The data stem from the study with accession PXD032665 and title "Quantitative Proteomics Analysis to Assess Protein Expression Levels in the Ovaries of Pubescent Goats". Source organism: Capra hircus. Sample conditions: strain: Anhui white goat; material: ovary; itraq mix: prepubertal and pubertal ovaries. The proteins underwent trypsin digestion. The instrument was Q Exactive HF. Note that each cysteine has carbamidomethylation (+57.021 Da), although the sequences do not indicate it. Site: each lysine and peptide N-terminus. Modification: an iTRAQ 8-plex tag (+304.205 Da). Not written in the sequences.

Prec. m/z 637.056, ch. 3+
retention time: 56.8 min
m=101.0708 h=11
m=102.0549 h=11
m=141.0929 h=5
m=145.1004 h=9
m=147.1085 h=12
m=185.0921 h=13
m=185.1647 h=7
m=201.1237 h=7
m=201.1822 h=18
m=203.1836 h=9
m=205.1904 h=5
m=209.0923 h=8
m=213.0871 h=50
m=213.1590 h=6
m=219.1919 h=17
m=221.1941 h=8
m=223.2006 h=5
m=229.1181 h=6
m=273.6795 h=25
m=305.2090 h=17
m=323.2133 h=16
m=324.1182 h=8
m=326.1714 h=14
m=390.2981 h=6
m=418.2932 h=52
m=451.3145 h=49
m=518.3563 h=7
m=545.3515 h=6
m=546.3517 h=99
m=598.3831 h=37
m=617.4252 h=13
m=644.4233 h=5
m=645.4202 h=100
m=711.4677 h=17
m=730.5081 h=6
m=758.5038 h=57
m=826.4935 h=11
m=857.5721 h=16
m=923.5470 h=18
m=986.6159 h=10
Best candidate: IQVLVEPDLFK
Confidence in the match: 0.99
Not ruled out: none close
Modifications: only the fixed ones; Elemental formula: C76[13C]14H149N19[15N]2O23; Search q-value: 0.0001; Order taken from the database: none
Fragment matches: 101.0708: Q immonium | 102.0549: E immonium | 185.0921: PD-CO internal | 185.1647: VL-CO internal | 201.1237: VE-CO internal | 213.0871: PD internal | 213.1590: VL internal | 229.1181: VE internal | 305.2090: tag ion | 326.1714: VEP internal | 390.2981: a1 | 418.2932: b1 | 451.3145: y1 | 518.3563: a2 | 546.3517: b2 | 598.3831: y2 | 617.4252: a3 | 645.4202: b3 | 711.4677: y3 | 730.5081: a4 | 758.5038: b4 | 826.4935: y4 | 857.5721: b5 | 923.5470: y5 | 986.6159: b6